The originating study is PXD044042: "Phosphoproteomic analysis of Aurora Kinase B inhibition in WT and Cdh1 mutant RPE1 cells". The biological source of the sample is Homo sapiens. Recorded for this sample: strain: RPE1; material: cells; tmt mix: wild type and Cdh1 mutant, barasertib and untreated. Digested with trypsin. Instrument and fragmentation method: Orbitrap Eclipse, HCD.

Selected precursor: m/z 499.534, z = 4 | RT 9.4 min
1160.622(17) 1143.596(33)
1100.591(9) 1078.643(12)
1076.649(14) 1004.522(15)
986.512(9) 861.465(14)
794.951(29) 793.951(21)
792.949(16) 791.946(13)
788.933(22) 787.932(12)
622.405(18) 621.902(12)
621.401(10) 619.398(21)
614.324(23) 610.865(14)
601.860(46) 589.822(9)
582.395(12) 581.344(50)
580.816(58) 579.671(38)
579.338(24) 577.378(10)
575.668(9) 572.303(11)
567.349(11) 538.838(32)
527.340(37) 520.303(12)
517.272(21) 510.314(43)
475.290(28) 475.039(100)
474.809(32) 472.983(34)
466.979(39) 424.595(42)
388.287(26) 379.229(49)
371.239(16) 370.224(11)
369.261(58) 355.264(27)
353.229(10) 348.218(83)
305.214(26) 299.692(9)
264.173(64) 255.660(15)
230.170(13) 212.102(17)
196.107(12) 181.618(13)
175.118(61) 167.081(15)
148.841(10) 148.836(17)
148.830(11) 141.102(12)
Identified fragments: {"175.12": "y1 +R", "527.34": "y4 +PVR", "264.17": "y4²⁺", "299.69": "y5²⁺ +A", "348.22": "y6²⁺ +P", "369.26": "b1²⁺ +[TMTpro]-K[TMTpro]", "474.81": "b3²⁺ +PN", "538.84": "b5²⁺ +AG", "567.35": "b6²⁺ +G", "510.31": "y4-NH3", "255.66": "y4-NH3²⁺", "581.34": "y5-NH3", "1160.62": "y12-H3PO4", "580.82": "y12-H3PO4²⁺", "601.86": "b7-H3PO4²⁺", "475.04": "precursor-H3PO4⁴⁺", "212.10": "PN internal", "353.23": "PVR internal", "305.21": "whole tag", "475.29": "precursor-H3PO4⁴⁺ 13C"}
ID: [TMTpro]-K[TMTpro]PNAGGS[Phospho]PAPVRR (99%)
Elemental formula: C71[13C]14H146N23[15N]4O25P
Calculated mass: 1994.1072 Da
Matched intensity: 49%
Backbone bonds with an ion: 8 of 12
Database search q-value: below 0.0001
Protein: MAP7 domain-containing protein 1 (MAP7D1, Q3KQU3)
Protein's organism: Homo sapiens
Neutral mass: 1994.107 Da
Order not shown by the fragments: P2-N3, A4-G5, P10-R12